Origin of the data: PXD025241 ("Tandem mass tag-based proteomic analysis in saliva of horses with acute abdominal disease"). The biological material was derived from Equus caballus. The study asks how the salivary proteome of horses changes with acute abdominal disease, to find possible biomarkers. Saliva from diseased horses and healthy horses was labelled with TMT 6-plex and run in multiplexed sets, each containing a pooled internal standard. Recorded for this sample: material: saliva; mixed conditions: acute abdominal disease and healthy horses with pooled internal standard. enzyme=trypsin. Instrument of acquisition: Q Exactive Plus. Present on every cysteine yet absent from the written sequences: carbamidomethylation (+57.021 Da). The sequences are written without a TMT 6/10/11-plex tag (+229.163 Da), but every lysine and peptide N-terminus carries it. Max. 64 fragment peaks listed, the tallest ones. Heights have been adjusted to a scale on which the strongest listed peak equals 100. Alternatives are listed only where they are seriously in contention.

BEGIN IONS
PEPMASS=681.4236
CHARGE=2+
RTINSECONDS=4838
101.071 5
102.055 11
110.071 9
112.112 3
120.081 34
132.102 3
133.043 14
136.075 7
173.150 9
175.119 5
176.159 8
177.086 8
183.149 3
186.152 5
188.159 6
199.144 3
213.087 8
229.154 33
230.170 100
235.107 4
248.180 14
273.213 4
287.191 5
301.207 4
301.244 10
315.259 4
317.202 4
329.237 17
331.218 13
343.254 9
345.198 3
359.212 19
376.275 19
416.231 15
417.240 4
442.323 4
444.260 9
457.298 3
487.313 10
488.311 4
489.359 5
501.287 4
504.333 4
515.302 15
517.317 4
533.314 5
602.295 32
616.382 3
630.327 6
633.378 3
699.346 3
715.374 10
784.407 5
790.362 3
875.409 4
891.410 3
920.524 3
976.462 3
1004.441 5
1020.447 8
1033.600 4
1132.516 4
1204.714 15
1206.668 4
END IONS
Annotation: 376.275 -> y1 +K, 504.333 -> y2 +Q, 633.378 -> y3 +E, 920.524 -> y6 +SSI, 1033.600 -> y7 +L, 517.317 -> y7^2, 329.237 -> b1 +V, 442.323 -> b2 +L, 616.382 -> b4 +SS, 487.313 -> y2-NH3, 301.244 -> a1, 101.071 -> Q immonium, 102.055 -> E immonium, 230.170 -> intact tag
Candidate peptides: {"VLSSIEQK": "likely, 75%"}
Observed mass: 1360.833 Da